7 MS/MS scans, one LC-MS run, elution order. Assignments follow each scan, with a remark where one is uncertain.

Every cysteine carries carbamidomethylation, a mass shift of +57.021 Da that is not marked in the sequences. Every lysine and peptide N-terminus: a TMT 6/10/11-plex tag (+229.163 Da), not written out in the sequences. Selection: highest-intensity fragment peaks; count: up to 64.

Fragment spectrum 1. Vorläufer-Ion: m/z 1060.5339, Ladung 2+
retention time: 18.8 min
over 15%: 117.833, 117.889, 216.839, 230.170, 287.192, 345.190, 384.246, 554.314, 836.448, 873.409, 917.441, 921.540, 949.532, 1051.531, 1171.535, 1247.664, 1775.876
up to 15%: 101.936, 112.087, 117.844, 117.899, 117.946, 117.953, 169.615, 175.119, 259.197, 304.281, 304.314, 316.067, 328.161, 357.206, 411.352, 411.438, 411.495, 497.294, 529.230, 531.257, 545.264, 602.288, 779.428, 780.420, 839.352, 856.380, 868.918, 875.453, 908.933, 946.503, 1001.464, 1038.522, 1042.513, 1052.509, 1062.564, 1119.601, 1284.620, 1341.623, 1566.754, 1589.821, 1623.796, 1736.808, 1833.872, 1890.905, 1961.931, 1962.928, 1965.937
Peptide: GPP[Oxidation]GPQGLP[Oxidation]GQP[Oxidation]GTAGEP[Oxidation]GR
Reliability: 75%
Could also be: none close
Identified fragments:
112.09,imm. R-NH3
175.12,y1
230.17,intact tag
259.20,a1
287.19,b1
328.16,y3-NH3
345.19,y3
384.25,b2
497.29,b3
529.23,int P[Oxidation]GTAGE
531.26,y5
554.31,b4
602.29,y6
779.43,b6
836.45,b7
856.38,y9-NH3
868.92,y18 2+
873.41,y9
908.93,y19-NH3 2+
917.44,y19 2+
921.54,a8
949.53,b8
1001.46,y10
1051.53,precursor-H2O 2+
1119.60,b10
1171.54,y12
1247.66,b11
1284.62,y13
1566.75,y16
1589.82,b15
1736.81,y18
1775.88,b17
1833.87,y19

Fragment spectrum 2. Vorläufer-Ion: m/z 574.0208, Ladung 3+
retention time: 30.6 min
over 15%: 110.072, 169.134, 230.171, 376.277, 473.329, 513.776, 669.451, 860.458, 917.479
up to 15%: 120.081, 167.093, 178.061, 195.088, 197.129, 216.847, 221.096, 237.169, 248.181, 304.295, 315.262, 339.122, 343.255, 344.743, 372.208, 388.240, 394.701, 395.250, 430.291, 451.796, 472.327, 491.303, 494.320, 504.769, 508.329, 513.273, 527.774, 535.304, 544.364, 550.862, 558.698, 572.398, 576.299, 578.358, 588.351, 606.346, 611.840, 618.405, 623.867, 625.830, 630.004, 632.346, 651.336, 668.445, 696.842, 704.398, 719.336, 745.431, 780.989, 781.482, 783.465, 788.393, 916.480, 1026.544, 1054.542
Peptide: KSDLICAPK picked at isotope +1
Reliability: 98%
Could also be: none close
Elemental formula: C68[13C]12H138N15[15N]3O20S
Bond coverage: 6 of 8
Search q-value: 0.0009
Order taken from the database: K1-D3
Identified fragments:
230.17,intact tag
237.17,y2 2+
376.28,y1
395.25,b3 2+
451.80,b4 2+
473.33,y2
508.33,b5 2+
544.36,y3
588.35,b6 2+
623.87,b7 2+
704.40,y4

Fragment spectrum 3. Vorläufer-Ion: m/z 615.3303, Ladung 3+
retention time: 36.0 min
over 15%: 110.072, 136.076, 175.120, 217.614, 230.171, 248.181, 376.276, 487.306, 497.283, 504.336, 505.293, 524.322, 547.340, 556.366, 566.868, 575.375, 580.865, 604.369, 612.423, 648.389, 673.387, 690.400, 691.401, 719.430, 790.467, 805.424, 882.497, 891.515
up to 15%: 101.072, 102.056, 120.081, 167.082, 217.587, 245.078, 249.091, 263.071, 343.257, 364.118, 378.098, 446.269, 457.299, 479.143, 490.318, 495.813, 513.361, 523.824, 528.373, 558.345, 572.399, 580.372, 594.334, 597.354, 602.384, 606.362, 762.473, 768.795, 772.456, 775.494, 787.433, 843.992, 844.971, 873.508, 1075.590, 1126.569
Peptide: FQVSVTM[Oxidation]DDAQK picked at isotope +1
Reliability: 99%
Could also be: none close
Elemental formula: C74[13C]8H133N17[15N]2O26S
Bond coverage: 10 of 11
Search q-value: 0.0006
Order taken from the database: F1-Q2
Identified fragments:
101.07,imm. Q
120.08,imm. F
230.17,intact tag
364.12,int TM[Oxidation]D
376.28,y1
378.10,int M[Oxidation]DD
479.14,int TM[Oxidation]DD
487.31,y2-NH3
504.34,y2
505.29,b2
558.35,y3-NH3
575.38,y3
604.37,b3
673.39,b4-H2O
690.40,y4
691.40,b4
762.47,a5
772.46,b5-H2O
790.47,b5
805.42,y5
873.51,b6-H2O
891.52,b6

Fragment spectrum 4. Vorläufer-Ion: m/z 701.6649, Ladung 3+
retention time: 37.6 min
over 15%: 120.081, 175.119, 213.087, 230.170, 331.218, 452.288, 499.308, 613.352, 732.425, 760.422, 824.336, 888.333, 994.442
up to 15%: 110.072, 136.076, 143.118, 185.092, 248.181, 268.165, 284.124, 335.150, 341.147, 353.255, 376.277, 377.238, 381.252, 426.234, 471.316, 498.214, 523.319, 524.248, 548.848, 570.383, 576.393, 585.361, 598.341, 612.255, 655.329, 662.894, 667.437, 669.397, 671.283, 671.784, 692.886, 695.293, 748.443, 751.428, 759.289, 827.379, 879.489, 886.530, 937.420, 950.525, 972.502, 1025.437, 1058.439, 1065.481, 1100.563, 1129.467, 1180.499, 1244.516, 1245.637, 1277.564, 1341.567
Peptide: TPANFPDAGLEM[Oxidation]NYCR picked at isotope +2
Reliability: 99%
Could also be: none close
Elemental formula: C87[13C]4H138N23[15N]O29S2
Bond coverage: 14 of 15
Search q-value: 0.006
Order taken from the database: P2-A3
Identified fragments:
120.08,imm. F
136.08,imm. Y
175.12,y1
185.09,int PD-CO
213.09,int PD
230.17,intact tag
284.12,int PDA
331.22,b1
335.15,y2
341.15,int PDAG
471.32,a3
498.21,y3
499.31,b3
585.36,a4
612.26,y4
613.35,b4
671.28,y11 2+
671.78,y11 2+ isotope
695.29,y5-CH4SO
732.43,a5
759.29,y5
760.42,b5
824.34,y6-CH4SO
888.33,y6
937.42,y7-CH4SO
972.50,b7
994.44,y8-CH4SO
1058.44,y8
1065.48,y9-CH4SO
1100.56,b9
1129.47,y9
1244.52,y10
1277.56,y11-CH4SO
1341.57,y11

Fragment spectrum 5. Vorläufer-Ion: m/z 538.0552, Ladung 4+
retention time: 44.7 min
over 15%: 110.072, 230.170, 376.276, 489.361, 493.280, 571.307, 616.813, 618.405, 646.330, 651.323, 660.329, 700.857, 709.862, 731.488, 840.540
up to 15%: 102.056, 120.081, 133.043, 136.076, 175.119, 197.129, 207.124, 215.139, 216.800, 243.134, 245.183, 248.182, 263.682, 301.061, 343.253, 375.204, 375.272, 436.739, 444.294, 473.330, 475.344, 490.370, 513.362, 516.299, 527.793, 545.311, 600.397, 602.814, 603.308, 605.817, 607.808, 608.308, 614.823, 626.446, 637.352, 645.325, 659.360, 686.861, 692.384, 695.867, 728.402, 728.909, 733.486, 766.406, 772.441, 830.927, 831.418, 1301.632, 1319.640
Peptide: IRDEELSCSVLELK
Reliability: 99%
Could also be: none close
Elemental formula: C87[13C]8H163N21[15N]2O30S
Precursor mass error: +2.4 ppm
Bond coverage: 9 of 13
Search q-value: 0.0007
Order taken from the database: R2-E5, S7-C8
Identified fragments:
102.06,imm. E
133.04,imm. C(cam)
215.14,int EL-CO
230.17,intact tag
243.13,int EL
245.18,y2 2+
343.25,b1
376.28,y1
436.74,b5 2+
489.36,y2
493.28,b6 2+
527.79,b7-H2O 2+
600.40,y3-H2O
607.81,b8-H2O 2+
608.31,b8-H2O 2+ isotope
616.81,b8 2+
618.41,y3
651.32,b9-H2O 2+
660.33,b9 2+
700.86,b10-H2O 2+
709.86,b10 2+
731.49,y4
766.41,b11 2+
830.93,b12 2+
1301.63,b9-H2O
1319.64,b9

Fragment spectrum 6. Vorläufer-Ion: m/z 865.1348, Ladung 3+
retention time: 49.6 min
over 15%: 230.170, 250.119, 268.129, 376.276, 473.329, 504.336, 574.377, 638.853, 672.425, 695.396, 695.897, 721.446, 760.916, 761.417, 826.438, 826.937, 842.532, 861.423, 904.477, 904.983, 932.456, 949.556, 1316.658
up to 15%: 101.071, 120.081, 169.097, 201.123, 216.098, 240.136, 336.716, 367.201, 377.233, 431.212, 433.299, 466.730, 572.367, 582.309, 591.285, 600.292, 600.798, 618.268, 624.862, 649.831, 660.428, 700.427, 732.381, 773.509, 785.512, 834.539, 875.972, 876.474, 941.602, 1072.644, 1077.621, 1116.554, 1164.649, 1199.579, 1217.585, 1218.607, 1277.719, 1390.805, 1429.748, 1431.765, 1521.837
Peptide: FPEEEAPSTVLSQN[Deamidated]LFTPK
Reliability: 98%
Could also be: none close
Elemental formula: C113[13C]8H187N23[15N]2O37
Precursor mass error: +3.7 ppm
Bond coverage: 15 of 18
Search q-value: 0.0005
Order taken from the database: P2-E4, P7-S8
Identified fragments:
101.07,imm. Q
120.08,imm. F
230.17,intact tag
376.28,y1
377.23,b1
473.33,y2
574.38,y3
721.45,y4
732.38,b4
834.54,y5
861.42,b5
932.46,b6
949.56,y6
1077.62,y7
1116.55,b8
1164.65,y8
1199.58,b9-H2O
1217.59,b9
1277.72,y9
1316.66,b10
1429.75,b11

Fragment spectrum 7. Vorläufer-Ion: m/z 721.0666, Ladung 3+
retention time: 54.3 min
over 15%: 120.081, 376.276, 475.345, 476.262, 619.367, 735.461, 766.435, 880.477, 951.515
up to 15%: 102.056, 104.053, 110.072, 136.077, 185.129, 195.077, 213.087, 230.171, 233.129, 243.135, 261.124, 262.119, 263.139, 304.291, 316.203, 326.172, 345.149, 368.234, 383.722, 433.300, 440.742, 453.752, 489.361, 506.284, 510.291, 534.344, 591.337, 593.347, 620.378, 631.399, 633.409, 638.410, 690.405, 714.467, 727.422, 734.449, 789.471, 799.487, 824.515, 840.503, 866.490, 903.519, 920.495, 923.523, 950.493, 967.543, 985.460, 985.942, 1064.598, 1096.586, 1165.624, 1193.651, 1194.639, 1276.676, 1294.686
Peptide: VFDVVNFDM[Oxidation]INMLK picked at isotope +2
Reliability: 90%
Could also be: none close
Elemental formula: C93[13C]8H161N19[15N]2O26S2
Bond coverage: 8 of 13
Order taken from the database: V1-D3, F7-D8, M9-I10, N11-M12
Identified fragments:
104.05,imm. M
120.08,imm. F
230.17,intact tag
376.28,y1
489.36,y2
591.34,b3
690.41,b4
734.45,y4
789.47,b5
903.52,b6
1165.62,b8

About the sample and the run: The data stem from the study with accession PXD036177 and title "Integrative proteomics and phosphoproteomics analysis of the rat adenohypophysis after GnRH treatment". In terms of species, the sample is from Rattus norvegicus. Sample details: material: adenohypophysis; multiplexed conditions: negative control and GnRH (gonadorelin) treated. Enzymatic digestion was performed using trypsin. Which instrument and fragmentation? Q Exactive HF and HCD.